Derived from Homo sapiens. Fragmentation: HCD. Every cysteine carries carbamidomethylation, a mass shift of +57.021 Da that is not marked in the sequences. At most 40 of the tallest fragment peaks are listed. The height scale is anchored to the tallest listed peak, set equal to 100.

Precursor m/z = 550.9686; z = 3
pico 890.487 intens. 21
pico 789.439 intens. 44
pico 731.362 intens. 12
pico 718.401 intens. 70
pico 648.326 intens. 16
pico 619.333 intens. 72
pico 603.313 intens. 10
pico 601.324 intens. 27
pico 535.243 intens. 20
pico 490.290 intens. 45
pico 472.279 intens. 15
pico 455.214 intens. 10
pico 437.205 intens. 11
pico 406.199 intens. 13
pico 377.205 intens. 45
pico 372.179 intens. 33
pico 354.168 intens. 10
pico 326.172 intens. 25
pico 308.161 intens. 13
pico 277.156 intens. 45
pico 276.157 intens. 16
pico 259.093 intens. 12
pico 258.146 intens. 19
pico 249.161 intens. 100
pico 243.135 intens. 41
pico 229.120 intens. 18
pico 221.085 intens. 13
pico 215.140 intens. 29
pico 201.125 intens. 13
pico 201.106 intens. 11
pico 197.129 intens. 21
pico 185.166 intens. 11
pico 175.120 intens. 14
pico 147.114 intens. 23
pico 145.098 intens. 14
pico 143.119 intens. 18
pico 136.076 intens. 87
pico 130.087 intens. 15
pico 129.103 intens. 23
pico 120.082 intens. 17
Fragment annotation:
y1 +K: 147.11
y2 +E: 276.16
y3 +T: 377.21
y4 +L: 490.29
y5 +E: 619.33
y6 +V: 718.40
y7 +A: 789.44
y8 +T: 890.49
b2 +IY: 277.16
b5 +LEE: 648.33
y1-H2O: 129.10
y1-NH3: 130.09
y2-H2O: 258.15
y4-H2O: 472.28
y5-H2O: 601.32
a2: 249.16
LT-H2O internal: 197.13
VE-CO internal: 201.13
LT internal: 215.14
VE internal: 229.12
LE internal: 243.14
EE internal: 259.09
LEE-H2O internal: 354.17
LEE internal: 372.18
YLE internal: 406.20
YLEE internal: 535.24
imm(Y): 136.08
Candidate: IYLEELTAVELTEK
Match confidence: confident, 99%
Alternative assignments: none found
Mods: none
Bond coverage: 10 of 13
Source protein: Alpha-globin transcription factor CP2 (TFCP2, Q12800)
Protein positions: 430-443
Measured neutral mass: 1649.884 Da
Stretches of unproven order: I1-Y2, L3-E5